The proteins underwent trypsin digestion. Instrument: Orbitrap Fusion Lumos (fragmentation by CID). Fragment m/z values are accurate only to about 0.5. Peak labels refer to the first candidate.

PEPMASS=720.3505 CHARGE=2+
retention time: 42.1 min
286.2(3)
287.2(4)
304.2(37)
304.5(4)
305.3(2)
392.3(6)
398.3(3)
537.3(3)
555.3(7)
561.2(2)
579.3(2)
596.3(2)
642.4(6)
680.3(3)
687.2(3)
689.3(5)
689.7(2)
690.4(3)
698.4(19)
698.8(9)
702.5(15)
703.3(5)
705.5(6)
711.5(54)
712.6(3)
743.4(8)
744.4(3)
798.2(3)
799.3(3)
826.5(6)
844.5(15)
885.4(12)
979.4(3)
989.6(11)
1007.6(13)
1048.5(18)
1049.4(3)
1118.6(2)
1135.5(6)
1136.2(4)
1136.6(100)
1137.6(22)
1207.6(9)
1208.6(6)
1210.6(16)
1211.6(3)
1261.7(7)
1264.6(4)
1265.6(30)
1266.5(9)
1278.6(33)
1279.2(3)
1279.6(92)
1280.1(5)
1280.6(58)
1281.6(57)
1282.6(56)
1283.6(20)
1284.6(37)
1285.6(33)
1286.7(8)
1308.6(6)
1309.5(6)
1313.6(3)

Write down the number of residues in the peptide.
9 residues long.

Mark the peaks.
304.2 y2+; 596.3 y4+; 885.4 y7+; 1048.5 y8+; 392.3 b1+; 555.3 b2+; 642.4 b3+; 743.4 b4+; 844.5 b5+; 1007.6 b6+; 1136.6 b7+; 1265.6 b8+; 286.2 y2-H2O+; 287.2 y2-NH3+; 579.3 y4-NH3+; 680.3 y5-NH3+; 537.3 b2-H2O+; 826.5 b5-H2O+; 989.6 b6-H2O+; 1118.6 b7-H2O+; 711.5 p-H2O++; 744.4 b4+ isotope; 1049.4 y8+ isotope; 1137.6 b7+ isotope; 1266.5 b8+ isotope

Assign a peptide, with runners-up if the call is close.
[TMTpro]-SYSTTYEER (0.99)

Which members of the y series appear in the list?
y2, y4, y7 and y8.

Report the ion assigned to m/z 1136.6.
You are looking at b7+ at m/z 1136.6, which corresponds to the first 7 residues (SYSTTYE), charge 1+.

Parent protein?
Neutral amino acid transporter B(0) (SLC1A5, Q15758), residues 203 to 211.

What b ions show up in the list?
b1, b2, b3, b4, b5, b6, b7 and b8.